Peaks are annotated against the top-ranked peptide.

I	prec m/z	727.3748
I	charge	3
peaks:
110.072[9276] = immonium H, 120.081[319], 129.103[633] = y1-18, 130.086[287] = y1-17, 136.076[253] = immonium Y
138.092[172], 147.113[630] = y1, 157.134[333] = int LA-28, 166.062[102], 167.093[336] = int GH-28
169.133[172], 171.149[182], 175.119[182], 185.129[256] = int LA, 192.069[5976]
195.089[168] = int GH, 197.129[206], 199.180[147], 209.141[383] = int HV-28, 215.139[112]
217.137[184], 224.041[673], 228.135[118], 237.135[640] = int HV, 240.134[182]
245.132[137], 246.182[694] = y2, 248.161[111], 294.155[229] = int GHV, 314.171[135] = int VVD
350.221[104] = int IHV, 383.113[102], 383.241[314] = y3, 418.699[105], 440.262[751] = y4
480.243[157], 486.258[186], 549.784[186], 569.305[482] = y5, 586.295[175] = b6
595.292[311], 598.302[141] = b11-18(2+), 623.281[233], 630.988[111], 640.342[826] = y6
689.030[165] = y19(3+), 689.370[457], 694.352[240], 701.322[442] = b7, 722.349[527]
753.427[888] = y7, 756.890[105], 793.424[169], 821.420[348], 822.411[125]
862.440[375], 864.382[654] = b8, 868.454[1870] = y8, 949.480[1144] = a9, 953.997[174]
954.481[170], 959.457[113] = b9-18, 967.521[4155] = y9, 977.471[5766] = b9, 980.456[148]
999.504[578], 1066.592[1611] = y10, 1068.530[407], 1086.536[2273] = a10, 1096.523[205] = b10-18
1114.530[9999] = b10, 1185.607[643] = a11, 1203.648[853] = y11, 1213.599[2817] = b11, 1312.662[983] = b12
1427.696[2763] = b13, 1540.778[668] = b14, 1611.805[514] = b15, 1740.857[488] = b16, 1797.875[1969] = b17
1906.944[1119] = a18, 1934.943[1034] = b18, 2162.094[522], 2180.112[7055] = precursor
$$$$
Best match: DGTGVRDYIHVVDLAEGHVK (0.99)
Calculated mass: 2179.1022 Da; Backbone bonds with an ion: 15 of 19; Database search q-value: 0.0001; From protein: UDP-glucose 4-epimerase (galE, P55180); Taxon: Bacillus subtilis; Precursor neutral mass: 2179.103 Da

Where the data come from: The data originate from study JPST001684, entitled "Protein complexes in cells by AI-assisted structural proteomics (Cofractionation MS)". Sample species: Bacillus subtilis subsp. subtilis str. 168. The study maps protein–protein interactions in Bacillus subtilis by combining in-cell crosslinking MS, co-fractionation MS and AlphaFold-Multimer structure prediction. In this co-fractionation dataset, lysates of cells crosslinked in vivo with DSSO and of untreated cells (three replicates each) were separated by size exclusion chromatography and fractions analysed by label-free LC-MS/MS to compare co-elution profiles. Sample conditions: strain: 168. Protein digestion was performed with trypsin. The mass spectrometer was Q Exactive.